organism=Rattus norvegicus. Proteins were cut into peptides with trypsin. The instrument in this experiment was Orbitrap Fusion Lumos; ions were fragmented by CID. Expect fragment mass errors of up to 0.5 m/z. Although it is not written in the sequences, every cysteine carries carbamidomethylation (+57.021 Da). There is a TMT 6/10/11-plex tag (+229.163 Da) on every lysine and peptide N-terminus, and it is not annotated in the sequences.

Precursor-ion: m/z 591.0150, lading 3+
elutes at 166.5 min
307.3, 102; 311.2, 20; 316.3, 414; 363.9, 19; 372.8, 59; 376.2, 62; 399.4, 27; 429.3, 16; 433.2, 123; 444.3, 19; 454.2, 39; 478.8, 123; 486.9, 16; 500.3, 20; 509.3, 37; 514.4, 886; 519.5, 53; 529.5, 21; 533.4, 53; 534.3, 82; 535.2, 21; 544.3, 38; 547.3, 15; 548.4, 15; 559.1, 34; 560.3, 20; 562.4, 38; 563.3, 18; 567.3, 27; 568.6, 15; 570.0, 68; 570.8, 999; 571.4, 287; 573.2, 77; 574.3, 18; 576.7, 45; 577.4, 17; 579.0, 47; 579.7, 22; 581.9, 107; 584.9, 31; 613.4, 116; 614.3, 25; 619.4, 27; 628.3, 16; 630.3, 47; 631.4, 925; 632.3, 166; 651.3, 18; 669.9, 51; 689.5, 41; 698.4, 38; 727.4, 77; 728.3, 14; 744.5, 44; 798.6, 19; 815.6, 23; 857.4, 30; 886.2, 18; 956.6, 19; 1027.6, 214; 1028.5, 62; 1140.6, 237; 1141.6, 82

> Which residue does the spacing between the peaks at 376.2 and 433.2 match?
Gap: 57.0 | Match: glycine (G) | Residue mass: 57.0

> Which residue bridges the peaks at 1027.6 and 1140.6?
With a residue mass of 113.1, leucine or isoleucine (L/I) matches the gap of 113.0.

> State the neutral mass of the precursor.
M = (m/z − 1.00728) × 3 = 1770.023 Da.

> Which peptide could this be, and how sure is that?
GEGVGIDVALPTGK
Est. probability: 0.99
Other contenders: none

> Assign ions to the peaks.
| m/z | ion |
|---|---|
| 376.2 | y1 |
| 433.2 | y2 |
| 534.3 | y3 |
| 631.4 | y4 |
| 316.3 | y4++ |
| 744.5 | y5 |
| 372.8 | y5++ |
| 815.6 | y6 |
| 857.4 | b7 |
| 956.6 | b8 |
| 478.8 | b8++ |
| 1027.6 | b9 |
| 514.4 | b9++ |
| 1140.6 | b10 |
| 570.8 | b10++ |
| 619.4 | b11++ |
| 698.4 | b13++ |
| 613.4 | y4-H2O |
| 727.4 | y5-NH3 |
| 689.5 | b13-H2O++ |
| 544.3 | a4 |
| 535.2 | y3 isotope |
| 632.3 | y4 isotope |
| 728.3 | y5-NH3 isotope |
| 1028.5 | b9 isotope |
| 1141.6 | b10 isotope |

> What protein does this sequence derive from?
AHNAK nucleoprotein (Ahnak, A0ABK0LFP9), residues 483 to 496; the same sequence is also encoded elsewhere (other genes: 1).